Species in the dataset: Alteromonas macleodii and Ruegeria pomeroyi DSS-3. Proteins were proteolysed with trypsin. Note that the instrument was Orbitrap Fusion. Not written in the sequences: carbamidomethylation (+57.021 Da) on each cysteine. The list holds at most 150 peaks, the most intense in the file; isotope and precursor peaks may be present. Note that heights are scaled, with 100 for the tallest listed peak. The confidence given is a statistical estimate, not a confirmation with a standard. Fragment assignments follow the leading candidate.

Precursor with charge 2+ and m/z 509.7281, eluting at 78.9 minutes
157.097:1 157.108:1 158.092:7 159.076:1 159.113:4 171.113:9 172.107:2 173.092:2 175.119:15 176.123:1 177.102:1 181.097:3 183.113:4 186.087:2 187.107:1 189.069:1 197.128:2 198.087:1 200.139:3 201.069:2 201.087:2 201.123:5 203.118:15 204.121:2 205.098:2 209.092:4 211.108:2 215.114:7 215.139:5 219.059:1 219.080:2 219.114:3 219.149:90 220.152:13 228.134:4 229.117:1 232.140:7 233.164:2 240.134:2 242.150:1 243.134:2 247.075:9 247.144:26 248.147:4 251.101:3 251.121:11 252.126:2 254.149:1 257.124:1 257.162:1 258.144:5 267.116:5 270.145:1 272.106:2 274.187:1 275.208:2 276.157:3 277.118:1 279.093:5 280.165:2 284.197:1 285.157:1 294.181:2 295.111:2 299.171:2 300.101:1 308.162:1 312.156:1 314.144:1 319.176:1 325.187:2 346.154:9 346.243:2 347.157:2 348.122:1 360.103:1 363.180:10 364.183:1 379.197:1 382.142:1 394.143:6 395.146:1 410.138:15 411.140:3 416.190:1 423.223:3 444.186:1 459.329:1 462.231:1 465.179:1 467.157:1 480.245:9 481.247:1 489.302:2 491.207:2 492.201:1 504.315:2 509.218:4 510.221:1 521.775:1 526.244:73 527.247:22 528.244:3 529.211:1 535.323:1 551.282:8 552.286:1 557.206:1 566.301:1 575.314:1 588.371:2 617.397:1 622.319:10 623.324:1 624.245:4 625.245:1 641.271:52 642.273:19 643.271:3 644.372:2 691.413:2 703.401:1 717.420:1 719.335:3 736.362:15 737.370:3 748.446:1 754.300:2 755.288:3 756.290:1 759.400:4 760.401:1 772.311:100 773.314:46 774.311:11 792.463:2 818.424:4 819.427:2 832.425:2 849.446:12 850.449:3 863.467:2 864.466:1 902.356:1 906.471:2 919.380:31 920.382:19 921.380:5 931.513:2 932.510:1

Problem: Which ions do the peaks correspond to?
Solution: 175.119 y1+, 232.140 y2+, 363.180 y3+, 526.244 y4+, 641.271 y5+, 772.311 y6+, 919.380 y7+, 247.144 b2+, 157.108 y1-H2O+, 158.092 y1-NH3+, 215.114 y2-NH3+, 346.154 y3-NH3+, 624.245 y5-NH3+, 754.300 y6-H2O+, 755.288 y6-NH3+, 902.356 y7-NH3+, 219.149 a2+, 189.069 internal MG, 219.080 internal MD-CO, 247.075 internal MD, 267.116 internal YM-CO, 295.111 internal YM, 394.143 internal FMD, 410.138 internal MDY, 467.157 internal DYMG, 557.206 internal FMDY, 176.123 y1+ M+1, 220.152 a2+ M+1, 248.147 b2+ M+1, 347.157 y3-NH3+ M+1, 364.183 y3+ M+1, 395.146 internal FMD M+1, 411.140 internal MDY M+1, 527.247 y4+ M+1, 625.245 y5-NH3+ M+1, 642.273 y5+ M+1, 643.271 y5+ M+2, 756.290 y6-NH3+ M+1, 773.314 y6+ M+1, 774.311 y6+ M+2, 920.382 y7+ M+1, 921.380 y7+ M+2

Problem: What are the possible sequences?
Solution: VFMDYMGR (99%)
Apparently also in the isolation window: LESVTMDMLGTAKK (3+), giving 243.134 b2+, 275.208 y2+, 346.243 y3+, 504.315 y5+, 617.397 y6+, 863.467 y8+